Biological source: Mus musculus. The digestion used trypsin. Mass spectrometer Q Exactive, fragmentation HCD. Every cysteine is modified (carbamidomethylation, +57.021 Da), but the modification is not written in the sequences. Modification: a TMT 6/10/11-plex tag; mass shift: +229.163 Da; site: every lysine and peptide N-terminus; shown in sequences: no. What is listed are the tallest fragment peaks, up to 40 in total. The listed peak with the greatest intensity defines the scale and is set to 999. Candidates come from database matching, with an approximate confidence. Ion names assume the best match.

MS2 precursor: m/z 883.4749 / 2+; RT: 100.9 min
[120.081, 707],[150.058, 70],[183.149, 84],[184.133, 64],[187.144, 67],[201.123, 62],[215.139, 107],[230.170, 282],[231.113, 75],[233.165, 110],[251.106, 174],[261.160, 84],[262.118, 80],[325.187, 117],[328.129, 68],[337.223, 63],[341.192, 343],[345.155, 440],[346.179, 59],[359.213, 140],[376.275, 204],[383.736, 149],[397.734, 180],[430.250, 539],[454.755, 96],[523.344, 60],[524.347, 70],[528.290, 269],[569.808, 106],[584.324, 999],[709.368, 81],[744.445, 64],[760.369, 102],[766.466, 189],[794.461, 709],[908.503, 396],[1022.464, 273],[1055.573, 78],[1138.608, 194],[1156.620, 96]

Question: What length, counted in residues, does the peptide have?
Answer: A total of 14 residues.

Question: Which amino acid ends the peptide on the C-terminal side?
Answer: Methionine, M.

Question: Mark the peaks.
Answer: 584.324 [b4+] | 794.461 [b6+] | 120.081 [immonium F] | 430.250 [b2+] | 908.503 [b7+] | 230.170 [whole tag] | 1138.608 [b9-H2O+] | 766.466 [a6+] | 251.106 [y2+] | 359.213 [b1+] | 325.187 [int(PIN)] | 233.165 [int(FL-CO)] | 215.139 [int(LT)] | 1156.620 [b9+] | 261.160 [int(FL)] | 262.118 [int(NF)] | 1055.573 [b8+] | 150.058 [y1+] | 187.144 [int(LT-CO)] | 201.123 [int(TV)] | 346.179 [y3-H2O+]

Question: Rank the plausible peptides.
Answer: EAPGPINFTVFLTM
Probability: 99%

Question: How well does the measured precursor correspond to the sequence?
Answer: With a calculated m/z of 883.4734, the error comes to +1.6 ppm.

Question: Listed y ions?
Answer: y1 and y2.

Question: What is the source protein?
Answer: Myosin regulatory light chain 2, ventricular/cardiac muscle isoform (Myl2, P51667), residues 72 to 85 (shared; other genes: 1).

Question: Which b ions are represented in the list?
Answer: b1, b2, b4, b6, b7, b8 and b9.